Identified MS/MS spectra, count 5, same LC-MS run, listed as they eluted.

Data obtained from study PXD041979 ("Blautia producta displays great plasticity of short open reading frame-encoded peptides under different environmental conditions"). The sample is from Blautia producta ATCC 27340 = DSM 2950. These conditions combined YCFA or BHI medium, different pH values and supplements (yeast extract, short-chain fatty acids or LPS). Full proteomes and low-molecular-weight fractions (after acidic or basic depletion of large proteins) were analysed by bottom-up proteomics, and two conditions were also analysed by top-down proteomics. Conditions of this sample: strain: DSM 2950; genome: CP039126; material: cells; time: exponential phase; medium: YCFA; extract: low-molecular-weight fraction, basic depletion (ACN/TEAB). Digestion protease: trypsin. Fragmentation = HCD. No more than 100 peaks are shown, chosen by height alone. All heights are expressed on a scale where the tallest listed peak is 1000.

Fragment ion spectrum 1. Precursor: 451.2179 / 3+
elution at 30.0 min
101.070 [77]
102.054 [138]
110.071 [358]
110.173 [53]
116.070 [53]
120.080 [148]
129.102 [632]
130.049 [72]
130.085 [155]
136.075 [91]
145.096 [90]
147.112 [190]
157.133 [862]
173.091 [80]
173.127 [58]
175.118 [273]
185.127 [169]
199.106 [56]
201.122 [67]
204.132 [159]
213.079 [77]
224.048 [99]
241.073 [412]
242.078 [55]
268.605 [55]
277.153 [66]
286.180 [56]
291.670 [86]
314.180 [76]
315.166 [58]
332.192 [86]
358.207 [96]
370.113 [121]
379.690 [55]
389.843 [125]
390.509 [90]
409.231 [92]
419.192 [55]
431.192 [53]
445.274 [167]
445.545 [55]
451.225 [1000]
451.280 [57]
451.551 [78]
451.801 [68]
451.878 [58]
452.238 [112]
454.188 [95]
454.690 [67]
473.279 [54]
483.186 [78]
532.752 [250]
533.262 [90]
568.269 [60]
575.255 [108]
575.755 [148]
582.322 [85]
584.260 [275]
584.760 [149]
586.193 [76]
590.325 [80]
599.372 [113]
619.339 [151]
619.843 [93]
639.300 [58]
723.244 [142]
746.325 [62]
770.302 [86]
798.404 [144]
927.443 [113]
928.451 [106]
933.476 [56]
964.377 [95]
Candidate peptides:
#1 AICHETDHLQGK (90%)
Protein's organism: Blautia producta
Matched peaks: y_1 (147.11), y_2 (204.13), y_3 (332.19), y_4 (445.27), y_5²⁺ (291.67), y_7 (798.40), y_8 (927.44), y_9²⁺ (532.75), y_10²⁺ (584.26), y_10³⁺ (389.84), b_2 (185.13), b_7 (770.30), b_8²⁺ (454.19), y_1-H2O (129.10), y_1-NH3 (130.09), y_3-H2O (314.18), y_3-NH3 (315.17), y_10-H2O²⁺ (575.26), a_2 (157.13), precursor-NH3³⁺ (445.55), internal-CH-CO (213.08), internal-CH (241.07), internal-CHE (370.11), immonium Q (101.07), immonium E (102.05), immonium H (110.07), internal-CH+i (242.08), b_8²⁺+i (454.69), y_10-H2O²⁺+i (575.76), y_10²⁺+i (584.76), y_8+i (928.45)

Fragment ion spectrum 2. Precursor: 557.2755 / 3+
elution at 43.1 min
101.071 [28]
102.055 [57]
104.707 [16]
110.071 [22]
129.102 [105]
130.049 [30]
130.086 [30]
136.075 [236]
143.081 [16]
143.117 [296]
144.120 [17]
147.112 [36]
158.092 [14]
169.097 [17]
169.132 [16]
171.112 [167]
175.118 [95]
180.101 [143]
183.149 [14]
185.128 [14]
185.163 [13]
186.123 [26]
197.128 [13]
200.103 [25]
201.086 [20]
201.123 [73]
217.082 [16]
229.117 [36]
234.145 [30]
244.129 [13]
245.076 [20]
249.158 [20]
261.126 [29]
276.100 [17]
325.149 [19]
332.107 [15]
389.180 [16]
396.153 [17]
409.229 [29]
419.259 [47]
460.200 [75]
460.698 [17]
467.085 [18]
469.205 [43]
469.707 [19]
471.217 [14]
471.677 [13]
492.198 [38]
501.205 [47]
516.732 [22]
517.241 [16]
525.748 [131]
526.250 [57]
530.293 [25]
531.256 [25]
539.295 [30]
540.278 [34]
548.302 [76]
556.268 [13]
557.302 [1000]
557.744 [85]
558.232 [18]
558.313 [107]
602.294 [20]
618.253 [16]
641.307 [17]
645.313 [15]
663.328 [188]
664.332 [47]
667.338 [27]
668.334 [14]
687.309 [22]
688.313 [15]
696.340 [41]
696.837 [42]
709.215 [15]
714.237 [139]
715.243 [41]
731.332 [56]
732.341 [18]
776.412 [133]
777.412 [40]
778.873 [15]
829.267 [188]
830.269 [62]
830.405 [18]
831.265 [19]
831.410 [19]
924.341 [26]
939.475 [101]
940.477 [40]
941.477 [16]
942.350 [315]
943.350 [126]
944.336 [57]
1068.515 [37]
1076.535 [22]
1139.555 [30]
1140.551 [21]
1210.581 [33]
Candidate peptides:
#1 LM[Oxidation]QAAAEYLDESGKK (99%)
Share of listed intensity explained: 29% | Bond coverage: 12 of 14 | Protein's organism: Blautia producta
Matched peaks: y_1 (147.11), y_4 (419.26), y_5 (548.30), y_6 (663.33), y_7 (776.41), y_8 (939.48), y_9 (1068.52), y_10 (1139.56), y_11 (1210.58), y_14²⁺ (778.87), b_2 (261.13), b_3 (389.18), b_5 (531.26), b_6 (602.29), b_7 (731.33), y_1-H2O (129.10), y_1-NH3 (130.09), y_5-H2O (530.29), y_6-H2O (645.31), y_13-H2O²⁺ (696.34), y_13-NH3²⁺ (696.84), b_2-CH4SO (197.13), b_7-CH4SO (667.34), b_8-CH4SO (830.41), internal-DES (332.11), immonium Q (101.07), immonium E (102.06), immonium Y (136.08), y_6+i (664.33), b_7+i (732.34), y_7+i (777.41), b_8-CH4SO+i (831.41), y_8+i (940.48), y_8+2i (941.48), y_10+i (1140.55)

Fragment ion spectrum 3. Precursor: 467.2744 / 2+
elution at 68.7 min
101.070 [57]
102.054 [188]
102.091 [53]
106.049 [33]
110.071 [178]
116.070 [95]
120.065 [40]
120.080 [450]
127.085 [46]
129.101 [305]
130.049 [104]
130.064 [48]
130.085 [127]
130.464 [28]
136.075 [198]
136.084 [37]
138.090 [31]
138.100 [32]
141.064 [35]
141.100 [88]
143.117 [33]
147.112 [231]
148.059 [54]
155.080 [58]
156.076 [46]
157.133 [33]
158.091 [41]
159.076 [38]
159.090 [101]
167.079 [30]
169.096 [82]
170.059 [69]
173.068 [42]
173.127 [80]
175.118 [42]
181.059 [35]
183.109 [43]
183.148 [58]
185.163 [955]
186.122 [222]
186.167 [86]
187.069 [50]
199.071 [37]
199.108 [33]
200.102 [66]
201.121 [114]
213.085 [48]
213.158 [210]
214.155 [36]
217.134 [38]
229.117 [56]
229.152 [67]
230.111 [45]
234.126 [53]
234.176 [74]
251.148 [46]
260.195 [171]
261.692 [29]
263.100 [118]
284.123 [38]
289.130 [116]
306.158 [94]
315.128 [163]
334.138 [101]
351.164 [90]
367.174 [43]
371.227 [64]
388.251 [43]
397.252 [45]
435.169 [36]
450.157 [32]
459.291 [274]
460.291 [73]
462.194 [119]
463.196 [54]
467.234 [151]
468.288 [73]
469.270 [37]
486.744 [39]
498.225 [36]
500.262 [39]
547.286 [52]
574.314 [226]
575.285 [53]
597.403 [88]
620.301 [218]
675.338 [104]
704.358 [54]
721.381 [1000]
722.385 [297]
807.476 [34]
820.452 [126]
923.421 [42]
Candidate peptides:
#1 LVFDAQLK (99%)
Share of listed intensity explained: 55% | Bond coverage: 7 of 7 | Protein's organism: Blautia producta
Matched peaks: y_1 (147.11), y_2 (260.20), y_3 (388.25), y_4 (459.29), y_5 (574.31), y_6 (721.38), y_7 (820.45), b_2 (213.16), y_1-H2O (129.10), y_1-NH3 (130.09), y_3-NH3 (371.23), y_6-NH3 (704.36), a_2 (185.16), internal-DA-CO (159.08), internal-DA (187.07), internal-AQ (200.10), internal-FD (263.10), internal-DAQ (315.13), internal-FDA (334.14), internal-FDAQ (462.19), immonium Q (101.07), immonium F (120.08), a_2+i (186.17), y_4+i (460.29), internal-FDAQ+i (463.20), y_6+i (722.39)

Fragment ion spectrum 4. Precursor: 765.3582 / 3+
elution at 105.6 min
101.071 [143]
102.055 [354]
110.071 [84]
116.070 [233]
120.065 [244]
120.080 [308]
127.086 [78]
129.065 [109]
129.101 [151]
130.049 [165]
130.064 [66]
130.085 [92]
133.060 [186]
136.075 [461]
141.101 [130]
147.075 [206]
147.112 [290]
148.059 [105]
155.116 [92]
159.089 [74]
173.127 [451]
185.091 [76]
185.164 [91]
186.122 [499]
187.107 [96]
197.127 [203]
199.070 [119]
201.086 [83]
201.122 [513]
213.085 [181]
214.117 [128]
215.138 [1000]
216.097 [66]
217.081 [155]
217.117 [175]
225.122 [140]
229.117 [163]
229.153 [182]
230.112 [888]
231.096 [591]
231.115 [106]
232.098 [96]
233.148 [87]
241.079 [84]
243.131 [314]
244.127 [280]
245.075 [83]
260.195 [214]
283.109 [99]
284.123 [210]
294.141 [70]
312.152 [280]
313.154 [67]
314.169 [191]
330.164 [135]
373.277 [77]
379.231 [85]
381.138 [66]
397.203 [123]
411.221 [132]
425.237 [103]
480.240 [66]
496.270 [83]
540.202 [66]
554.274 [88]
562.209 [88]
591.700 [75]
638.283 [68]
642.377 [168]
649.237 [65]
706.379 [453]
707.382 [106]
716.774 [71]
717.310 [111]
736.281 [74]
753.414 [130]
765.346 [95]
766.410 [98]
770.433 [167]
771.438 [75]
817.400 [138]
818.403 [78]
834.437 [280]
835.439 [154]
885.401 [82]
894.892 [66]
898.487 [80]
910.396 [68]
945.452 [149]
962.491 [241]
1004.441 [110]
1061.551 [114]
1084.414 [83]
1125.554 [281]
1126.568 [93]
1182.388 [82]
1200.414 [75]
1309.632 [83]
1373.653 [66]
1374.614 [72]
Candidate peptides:
#1 EISLEDSFTM[Oxidation]YQQGM[Oxidation]ELLK (99%)
Share of listed intensity explained: 41% | Bond coverage: 10 of 18 | Protein's organism: Blautia producta
Matched peaks: y_1 (147.11), y_2 (260.20), y_3 (373.28), y_6 (706.38), y_7 (834.44), y_8 (962.49), y_9 (1125.55), y_11 (1373.65), b_2 (243.13), b_3 (330.16), y_1-H2O (129.10), y_1-NH3 (130.09), y_6-CH4SO (642.38), y_7-CH4SO (770.43), y_7-NH3 (817.40), y_8-NH3 (945.45), y_9-CH4SO (1061.55), y_11-CH4SO (1309.63), b_2-H2O (225.12), b_3-H2O (312.15), b_4-H2O (425.24), b_5-H2O (554.27), b_9-H2O (1004.44), a_1 (102.06), a_2 (215.14), immonium Q (101.07), immonium F (120.08), immonium Y (136.08), b_3-H2O+i (313.15), y_6+i (707.38), y_7-CH4SO+i (771.44), y_7-NH3+i (818.40), y_7+i (835.44)

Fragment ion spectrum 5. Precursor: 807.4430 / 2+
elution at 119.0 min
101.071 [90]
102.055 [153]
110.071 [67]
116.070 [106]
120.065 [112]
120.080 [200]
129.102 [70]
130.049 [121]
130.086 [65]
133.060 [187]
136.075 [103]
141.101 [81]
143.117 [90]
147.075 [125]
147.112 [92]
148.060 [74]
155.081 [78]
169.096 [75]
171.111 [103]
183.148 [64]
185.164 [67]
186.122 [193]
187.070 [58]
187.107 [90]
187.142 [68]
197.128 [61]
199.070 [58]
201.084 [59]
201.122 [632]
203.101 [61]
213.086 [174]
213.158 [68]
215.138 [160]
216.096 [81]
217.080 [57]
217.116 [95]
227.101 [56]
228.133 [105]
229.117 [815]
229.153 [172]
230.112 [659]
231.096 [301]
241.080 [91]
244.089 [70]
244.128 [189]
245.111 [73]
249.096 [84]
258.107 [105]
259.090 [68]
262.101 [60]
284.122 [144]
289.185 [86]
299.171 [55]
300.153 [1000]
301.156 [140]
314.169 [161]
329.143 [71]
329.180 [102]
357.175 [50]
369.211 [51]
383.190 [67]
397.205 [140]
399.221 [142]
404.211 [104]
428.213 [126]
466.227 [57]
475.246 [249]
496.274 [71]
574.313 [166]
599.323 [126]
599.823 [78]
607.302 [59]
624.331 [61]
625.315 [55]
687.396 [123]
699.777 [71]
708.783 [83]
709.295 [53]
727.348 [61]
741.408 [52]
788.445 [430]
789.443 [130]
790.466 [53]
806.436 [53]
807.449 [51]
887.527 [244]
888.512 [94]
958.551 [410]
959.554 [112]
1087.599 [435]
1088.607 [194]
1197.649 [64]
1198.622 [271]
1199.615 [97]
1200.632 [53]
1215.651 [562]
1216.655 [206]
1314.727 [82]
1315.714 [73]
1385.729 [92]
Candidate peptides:
#1 DIAVQEAVTLVADAAK (99%)
Share of listed intensity explained: 63% | Bond coverage: 12 of 15 | Protein's organism: Blautia producta
Matched peaks: y_1 (147.11), y_3 (289.19), y_4 (404.21), y_5 (475.25), y_6 (574.31), y_7 (687.40), y_8 (788.45), y_10 (958.55), y_11 (1087.60), y_12 (1215.65), y_13 (1314.73), b_2 (229.12), b_3 (300.15), b_4 (399.22), y_1-H2O (129.10), y_1-NH3 (130.09), y_12-H2O (1197.65), y_12-NH3 (1198.62), y_12-H2O²⁺ (599.32), y_15-NH3²⁺ (741.41), a_2 (201.12), internal-AV-CO (143.12), internal-AV (171.11), internal-LV-CO (185.16), internal-AD (187.07), internal-TL-CO (187.14), internal-TL-H2O (197.13), internal-EA (201.08), internal-LV (213.16), internal-TL (215.14), internal-VQ (228.13), internal-QE-CO (230.11), internal-QE (258.11), internal-AVQ (299.17), internal-QEA (329.14), internal-VQE (357.18), internal-AVQE (428.21), immonium Q (101.07), immonium E (102.06), b_3+i (301.16), y_12-H2O²⁺+i (599.82), y_8+i (789.44), y_10+i (959.55), y_11+i (1088.61), y_12-NH3+i (1199.62), y_12+i (1216.66)